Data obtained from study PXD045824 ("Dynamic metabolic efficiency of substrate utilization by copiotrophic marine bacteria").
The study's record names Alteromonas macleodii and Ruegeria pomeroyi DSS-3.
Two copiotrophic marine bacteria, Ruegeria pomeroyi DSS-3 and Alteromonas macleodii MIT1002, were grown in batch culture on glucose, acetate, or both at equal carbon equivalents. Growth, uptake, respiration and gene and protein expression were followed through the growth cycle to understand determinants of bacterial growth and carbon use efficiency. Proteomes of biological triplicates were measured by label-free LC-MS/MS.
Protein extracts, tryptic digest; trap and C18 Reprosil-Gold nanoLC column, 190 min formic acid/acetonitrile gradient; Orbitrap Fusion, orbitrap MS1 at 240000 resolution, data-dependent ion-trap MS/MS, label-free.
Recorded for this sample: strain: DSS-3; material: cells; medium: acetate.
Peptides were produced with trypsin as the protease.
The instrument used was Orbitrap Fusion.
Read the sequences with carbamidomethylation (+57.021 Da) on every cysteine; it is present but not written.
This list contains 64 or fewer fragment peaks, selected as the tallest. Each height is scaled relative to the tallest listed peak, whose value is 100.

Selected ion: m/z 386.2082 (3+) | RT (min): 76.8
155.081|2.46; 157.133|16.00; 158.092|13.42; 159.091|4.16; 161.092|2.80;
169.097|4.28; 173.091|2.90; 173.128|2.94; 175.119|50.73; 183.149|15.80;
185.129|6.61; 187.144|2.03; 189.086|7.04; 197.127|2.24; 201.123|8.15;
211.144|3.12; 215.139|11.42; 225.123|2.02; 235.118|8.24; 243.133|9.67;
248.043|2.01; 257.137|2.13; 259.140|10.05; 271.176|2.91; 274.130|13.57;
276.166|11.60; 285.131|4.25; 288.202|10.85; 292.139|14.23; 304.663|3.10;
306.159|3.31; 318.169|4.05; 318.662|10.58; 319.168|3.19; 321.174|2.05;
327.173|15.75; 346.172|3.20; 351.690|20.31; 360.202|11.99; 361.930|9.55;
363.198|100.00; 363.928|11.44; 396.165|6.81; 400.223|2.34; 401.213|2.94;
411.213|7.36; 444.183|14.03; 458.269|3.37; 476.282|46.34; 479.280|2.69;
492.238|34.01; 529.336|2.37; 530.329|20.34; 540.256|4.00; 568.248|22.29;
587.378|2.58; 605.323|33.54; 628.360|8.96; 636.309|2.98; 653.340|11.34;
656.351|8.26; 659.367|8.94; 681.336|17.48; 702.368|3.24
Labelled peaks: 155.081 b(2); 158.092 y(1)-NH3; 161.092 int ST-CO; 173.128 int LS-CO; 175.119 y(1); 189.086 int ST; 201.123 int LS; 215.139 int EI-CO; 225.123 int EI-H2O; 235.118 int PH; 243.133 int EI; 257.137 int HF-CO; 259.140 y(2)-NH3; 274.130 b(3)-H2O; 276.166 y(2); 285.131 int HF; 292.139 b(3); 346.172 y(3)-NH3; 363.198 y(3); 458.269 y(4)-H2O; 476.282 y(4); 540.256 a(5); 568.248 b(5); 653.340 a(6); 681.336 b(6)
Best candidate: GPHFEILSTR
Probability correct: 99%
PTMs: none | Chemical formula: C52H81N15O15 | Error: -0.8 ppm | Share of listed intensity explained: 54% | Organism: Ruegeria pomeroyi | Stretches of unproven order: G1-P2, F4-E5